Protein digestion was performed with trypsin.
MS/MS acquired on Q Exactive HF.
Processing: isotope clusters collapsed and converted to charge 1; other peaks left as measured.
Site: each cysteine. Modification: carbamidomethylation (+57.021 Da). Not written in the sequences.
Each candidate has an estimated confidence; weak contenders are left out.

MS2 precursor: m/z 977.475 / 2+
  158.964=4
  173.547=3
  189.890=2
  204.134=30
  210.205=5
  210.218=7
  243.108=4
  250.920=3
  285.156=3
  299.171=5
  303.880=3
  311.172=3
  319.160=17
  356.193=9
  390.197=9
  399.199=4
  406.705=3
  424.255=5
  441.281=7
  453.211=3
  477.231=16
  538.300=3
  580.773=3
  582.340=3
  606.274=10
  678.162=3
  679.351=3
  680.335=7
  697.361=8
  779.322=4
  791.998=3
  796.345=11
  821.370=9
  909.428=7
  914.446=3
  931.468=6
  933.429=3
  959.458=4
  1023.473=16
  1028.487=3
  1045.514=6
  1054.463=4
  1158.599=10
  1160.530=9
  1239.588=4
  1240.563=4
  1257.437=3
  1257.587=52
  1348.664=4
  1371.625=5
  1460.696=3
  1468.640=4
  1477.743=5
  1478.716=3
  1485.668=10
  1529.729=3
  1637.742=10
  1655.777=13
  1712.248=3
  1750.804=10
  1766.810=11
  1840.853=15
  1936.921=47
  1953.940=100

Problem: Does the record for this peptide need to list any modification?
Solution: Yes. Modification list: oxidation to kynurenine on W12.

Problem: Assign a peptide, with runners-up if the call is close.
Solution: IGQGLNNPHNLW(+3.99)ESADGK (prob. 0.90)

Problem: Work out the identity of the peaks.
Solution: [(204.134, "y2"), (243.108, "int(GQG)"), (285.156, "int(GLN)"), (299.171, "b3"), (319.160, "y3"), (356.193, "b4"), (390.197, "y4"), (399.199, "int(GLNN)"), (477.231, "y5"), (580.773, "y10^2"), (606.274, "y6"), (679.351, "b7-H2O"), (680.335, "b7-NH3"), (697.361, "b7"), (779.322, "y7-NH3"), (796.345, "y7"), (909.428, "y8"), (914.446, "b9-NH3"), (931.468, "b9"), (1023.473, "y9"), (1028.487, "b10-NH3"), (1045.514, "b10"), (1158.599, "b11"), (1160.530, "y10"), (1240.563, "y11-NH3"), (1257.587, "y11"), (1348.664, "b12"), (1371.625, "y12"), (1460.696, "b13-NH3"), (1468.640, "y13-NH3"), (1485.668, "y13"), (1655.777, "y15"), (1750.804, "b16"), (1766.810, "y16-NH3"), (1840.853, "y17"), (1953.940, "p")]

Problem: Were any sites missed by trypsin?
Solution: It has none.

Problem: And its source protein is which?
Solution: YNCE-like beta-propeller domain-containing protein (NCAV_0415, A0A2K5APS5), residues 355 to 372.